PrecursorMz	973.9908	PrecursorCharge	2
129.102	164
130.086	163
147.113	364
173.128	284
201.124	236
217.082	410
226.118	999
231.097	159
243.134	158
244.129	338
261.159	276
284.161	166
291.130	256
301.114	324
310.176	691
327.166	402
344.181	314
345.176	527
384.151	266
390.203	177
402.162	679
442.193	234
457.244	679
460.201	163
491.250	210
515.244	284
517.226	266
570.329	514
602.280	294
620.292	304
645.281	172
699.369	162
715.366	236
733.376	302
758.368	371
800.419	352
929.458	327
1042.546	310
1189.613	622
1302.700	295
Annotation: y1-H2O at 129.102; y1-NH3 at 130.086; y1 at 147.113; internal TD at 217.082; b2-H2O at 226.118; internal ET at 231.097; internal LE at 243.134; b2 at 244.129; internal IF at 261.159; internal DGQ at 301.114; y2 at 310.176; b3-H2O at 327.166; internal LET at 344.181; b3 at 345.176; internal FLE at 390.203; internal TDGQ at 402.162; b4-H2O at 442.193; y3 at 457.244; b4 at 460.201; internal FLET at 491.250; b5 at 517.226; y4 at 570.329; b6 at 645.281; y5 at 699.369; b7 at 758.368; y6 at 800.419; y7 at 929.458; y8 at 1042.546; y9 at 1189.613; y10 at 1302.700
Peptide call: [Carbamyl]-SITDGQIFLETELFYK
Posterior probability: 0.99
Close rivals: n/a
PTMs: carbamylation on the N-terminus | Calculated monoisotopic mass: 1945.9673 Da | Explained intensity: 80% | Protein's organism: Homo sapiens | Precursor neutral mass: 1945.967 Da | Residues the ladder does not order: S1-I2

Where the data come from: The specimen is from Homo sapiens. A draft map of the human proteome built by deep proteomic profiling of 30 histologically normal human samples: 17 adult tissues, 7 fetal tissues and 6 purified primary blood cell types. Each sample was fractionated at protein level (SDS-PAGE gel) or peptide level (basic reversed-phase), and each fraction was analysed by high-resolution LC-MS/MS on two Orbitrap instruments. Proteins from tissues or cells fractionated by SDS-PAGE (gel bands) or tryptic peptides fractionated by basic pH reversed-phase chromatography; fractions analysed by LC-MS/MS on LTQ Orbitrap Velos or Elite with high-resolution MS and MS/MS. Sample conditions: clinical group: histologically normal; time: adult; material: monocytes; extract: basic reversed-phase peptide fractionation; method: basic reversed-phase fractionation, LTQ Orbitrap Elite; fraction: 23. Fragmented using HCD.